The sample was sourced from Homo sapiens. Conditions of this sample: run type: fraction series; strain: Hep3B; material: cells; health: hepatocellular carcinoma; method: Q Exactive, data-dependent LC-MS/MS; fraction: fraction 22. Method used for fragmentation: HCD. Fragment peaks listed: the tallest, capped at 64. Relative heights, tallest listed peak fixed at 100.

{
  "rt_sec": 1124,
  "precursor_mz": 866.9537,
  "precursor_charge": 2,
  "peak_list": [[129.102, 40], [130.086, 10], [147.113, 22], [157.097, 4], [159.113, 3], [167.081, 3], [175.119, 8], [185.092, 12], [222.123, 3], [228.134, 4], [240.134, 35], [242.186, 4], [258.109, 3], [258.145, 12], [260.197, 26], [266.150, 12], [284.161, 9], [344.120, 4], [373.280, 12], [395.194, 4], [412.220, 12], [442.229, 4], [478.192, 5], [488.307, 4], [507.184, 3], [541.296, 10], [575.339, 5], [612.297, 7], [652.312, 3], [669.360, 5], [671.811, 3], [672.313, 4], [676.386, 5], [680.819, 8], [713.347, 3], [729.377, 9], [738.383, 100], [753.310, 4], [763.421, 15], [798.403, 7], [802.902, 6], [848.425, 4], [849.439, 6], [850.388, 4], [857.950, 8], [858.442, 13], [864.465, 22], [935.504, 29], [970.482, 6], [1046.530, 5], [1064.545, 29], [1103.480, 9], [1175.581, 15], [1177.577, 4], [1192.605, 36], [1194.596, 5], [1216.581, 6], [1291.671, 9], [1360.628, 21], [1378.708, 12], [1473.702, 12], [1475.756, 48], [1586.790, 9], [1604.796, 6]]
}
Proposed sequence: KEPSVQEATSTSDILK (prob. 99%)
Theoretical neutral mass: 1731.8891 Da
Mass error: +2.2 ppm
Cleavages seen: 15 of 15
Taxon: Homo sapiens
Order taken from the database: none
Peak assignments: 738.38 (y14(2+)); 1475.76 (y14); 129.10 (y1-18); 1192.61 (y11); 240.13 (b2-18); 1064.55 (y10); 935.50 (y9); 260.20 (y2); 864.47 (y8); 147.11 (y1); 1360.63 (b13); 1175.58 (y11-17); 763.42 (y7); 858.44 (parent-17(2+)); 373.28 (y3); 412.22 (PSVQ internal); 258.15 (b2); 1378.71 (y13); 1473.70 (b14); 266.15 (PSV-18 internal); 185.09 (PS internal); 541.30 (b5); 130.09 (y1-17); 284.16 (PSV internal); 1291.67 (y12); 1586.79 (b15); 729.38 (y14-18(2+)); 680.82 (b13(2+)); 857.95 (parent-18(2+)); 612.30 (PSVQEA internal); 798.40 (b7); 970.48 (b9); 1604.80 (y15); 802.90 (y15(2+)); 669.36 (b6); 575.34 (y5); 1046.53 (y10-18); 676.39 (y6); 228.13 (VQ internal); 672.31 (b13-18(2+)+i); 242.19 (y2-18); 488.31 (y4); 157.10 (PS-28 internal); 442.23 (b4); 167.08 (PS-18 internal); 258.11 (QE internal); 671.81 (b13-18(2+))